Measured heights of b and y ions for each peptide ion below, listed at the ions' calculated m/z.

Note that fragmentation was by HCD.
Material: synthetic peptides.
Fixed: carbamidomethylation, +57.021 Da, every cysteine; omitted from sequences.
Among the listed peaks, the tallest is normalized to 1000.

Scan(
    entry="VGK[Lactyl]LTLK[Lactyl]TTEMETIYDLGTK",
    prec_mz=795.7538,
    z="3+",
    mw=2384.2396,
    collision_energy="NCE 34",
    mz=[147.113, 157.097, 248.160, 305.182, 357.213, 418.266, 470.297, 533.293, 571.345, 684.429, 696.356, 809.440, 884.545, 910.488, 1039.531, 1170.571, 1299.614, 1400.661],
    intensity=[599, 198, 132, 372, 774, 738, 144, 259, 217, 209, 1000, 442, 121, 745, 310, 327, 122, 176],
    assignment=["y1", "b2", "y2", "y3", "b3", "y4", "b4", "y5", "b5", "b6", "y6", "y7", "b7", "y8", "y9", "y10", "y11", "y12"]
)

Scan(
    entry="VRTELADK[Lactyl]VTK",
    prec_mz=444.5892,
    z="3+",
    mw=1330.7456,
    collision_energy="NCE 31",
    mz=[147.113, 174.118, 243.637, 248.160, 256.177, 300.179, 331.690, 347.229, 357.224, 367.208, 393.211, 423.750, 486.267, 488.271, 493.269, 542.803, 547.345, 599.351, 662.372, 670.388, 733.409, 785.415, 985.531],
    intensity=[1000, 23, 86, 320, 54, 132, 54, 202, 48, 92, 28, 104, 894, 75, 19, 69, 126, 527, 830, 53, 380, 89, 92],
    assignment=["y1", "y3++", "b4++", "y2", "b2", "b5++", "y5++", "y3", "b3", "y6++", "b7++", "y7++", "b4", "y8++", "b8++", "b9++", "y4", "b5", "y5", "b6", "y6", "b7", "b8"]
)

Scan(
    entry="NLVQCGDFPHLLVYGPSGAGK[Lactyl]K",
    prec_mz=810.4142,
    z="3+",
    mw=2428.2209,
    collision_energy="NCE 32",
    mz=[147.113, 228.134, 310.174, 327.203, 347.229, 358.701, 404.250, 455.261, 468.743, 475.287, 532.309, 574.819, 619.341, 672.313, 697.848, 699.891, 716.394, 747.382, 748.417, 773.415, 821.951, 879.465, 905.951, 907.975, 936.479, 977.978, 1013.496, 1035.547, 1148.631, 1261.715, 1281.604, 1398.774, 1495.827, 1642.895, 1713.842, 1814.944],
    intensity=[136, 1000, 121, 554, 82, 36, 147, 58, 21, 33, 135, 9, 19, 10, 5, 46, 183, 27, 122, 358, 104, 68, 2, 117, 381, 42, 7, 193, 233, 83, 2, 58, 136, 30, 6, 5],
    assignment=["y1", "b2", "y6++", "b3", "y2", "y7++", "y3", "b4", "y9++", "y4", "y5", "y11++", "y6", "b6", "b12++", "y13++", "y7", "b13++", "y14++", "y8", "y15++", "y16++", "b16++", "y17++", "y9", "b18++", "b19++", "y10", "y11", "y12", "b11", "y13", "y14", "y15", "b15", "y17"]
)

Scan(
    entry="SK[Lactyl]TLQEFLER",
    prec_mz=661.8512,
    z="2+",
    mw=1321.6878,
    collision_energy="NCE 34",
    mz=[175.119, 288.155, 304.162, 389.203, 417.246, 502.287, 564.314, 693.357, 821.415, 934.499, 1019.541, 1035.547],
    intensity=[211, 367, 74, 287, 79, 12, 191, 223, 397, 426, 35, 1000],
    assignment=["y1", "b2", "y2", "b3", "y3", "b4", "y4", "y5", "y6", "y7", "b8", "y8"]
)